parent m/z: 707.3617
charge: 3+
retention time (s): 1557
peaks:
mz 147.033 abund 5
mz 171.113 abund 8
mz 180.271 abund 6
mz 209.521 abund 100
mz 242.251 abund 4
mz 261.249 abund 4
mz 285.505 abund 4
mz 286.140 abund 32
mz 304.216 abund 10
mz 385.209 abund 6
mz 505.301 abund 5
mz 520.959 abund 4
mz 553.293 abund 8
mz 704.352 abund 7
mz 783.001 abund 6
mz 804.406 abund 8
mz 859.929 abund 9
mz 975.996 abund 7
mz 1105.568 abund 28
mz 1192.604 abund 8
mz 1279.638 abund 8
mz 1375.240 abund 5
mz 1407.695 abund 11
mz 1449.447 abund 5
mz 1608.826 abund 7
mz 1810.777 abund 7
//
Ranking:
1. VADVQTVGASSPTTDSVTEKK	probable, 90%
Formula: C88H150N24O36
Error: -0.6 ppm
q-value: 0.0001
From protein: Carboxysome assembly protein CcmN (ccmN, P72757)
Species: Synechocystis sp.
Fragment annotation: b2 = 171.113, b3 = 286.140, b4 = 385.209, y4 = 505.301, y10²⁺ = 553.293, y14²⁺ = 704.352, y16²⁺ = 804.406, y17-NH3²⁺ = 859.929, y10 = 1105.568, y11 = 1192.604, y12 = 1279.638, y14 = 1407.695

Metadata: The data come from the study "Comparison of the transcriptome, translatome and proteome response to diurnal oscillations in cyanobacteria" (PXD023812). The sample is from Synechocystis sp. PCC 6803 substr. GT-I. The sample: strain: PCC 6803 substrain GT-I; material: cells; medium: BG-11; setting: turbidostat photobioreactor, artificial day-night light regime, 7% CO2. The peptides result from digestion with trypsin. Mass spectrometer Q Exactive HF, fragmentation HCD.